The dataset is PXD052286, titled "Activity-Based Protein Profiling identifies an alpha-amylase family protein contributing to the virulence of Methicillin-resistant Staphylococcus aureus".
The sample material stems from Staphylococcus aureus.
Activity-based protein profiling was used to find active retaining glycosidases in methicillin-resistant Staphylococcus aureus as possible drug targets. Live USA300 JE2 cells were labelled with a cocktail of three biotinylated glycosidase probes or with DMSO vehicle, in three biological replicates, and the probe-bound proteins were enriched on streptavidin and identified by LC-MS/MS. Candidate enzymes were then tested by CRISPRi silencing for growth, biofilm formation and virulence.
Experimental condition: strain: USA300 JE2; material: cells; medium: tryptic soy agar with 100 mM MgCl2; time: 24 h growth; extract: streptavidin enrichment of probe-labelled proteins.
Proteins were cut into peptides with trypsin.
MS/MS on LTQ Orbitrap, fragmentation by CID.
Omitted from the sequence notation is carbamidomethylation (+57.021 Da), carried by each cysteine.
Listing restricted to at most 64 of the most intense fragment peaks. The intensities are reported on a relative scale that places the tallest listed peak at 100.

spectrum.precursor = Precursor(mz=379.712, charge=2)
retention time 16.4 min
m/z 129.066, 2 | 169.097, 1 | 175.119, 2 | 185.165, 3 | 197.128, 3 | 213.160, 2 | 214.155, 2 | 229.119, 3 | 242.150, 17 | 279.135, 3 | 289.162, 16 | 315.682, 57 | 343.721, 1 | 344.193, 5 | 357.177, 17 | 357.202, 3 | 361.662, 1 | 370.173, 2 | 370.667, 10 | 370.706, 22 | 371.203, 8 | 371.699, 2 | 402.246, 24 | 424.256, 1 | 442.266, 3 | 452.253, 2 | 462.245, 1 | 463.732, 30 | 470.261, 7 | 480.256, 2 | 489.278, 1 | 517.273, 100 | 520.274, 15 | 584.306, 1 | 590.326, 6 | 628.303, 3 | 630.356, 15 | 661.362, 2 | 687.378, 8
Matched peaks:
y1 175.119
y2 289.162
y3 402.246
y4 517.273
y5 630.356
y5²⁺ 315.682
y6 687.378
y6²⁺ 344.193
b2 129.066
b3 242.150
b4 357.177
b5 470.261
b6 584.306
b5-H2O 452.253
a3 214.155
a5 442.266
precursor-H2O²⁺ 370.706
int. ID 229.119
Peptide: AGIDINR, probability 99%
Chemical formula: C31H55N11O11
Matched intensity: 75%
Bond coverage: 6 of 6
Protein match: Large ribosomal subunit protein bL20 (rplT, P66107)
Location: 86-92
Protein's organism: Staphylococcus aureus
Measured neutral mass: 757.409 Da
Residues whose order the peaks leave open: none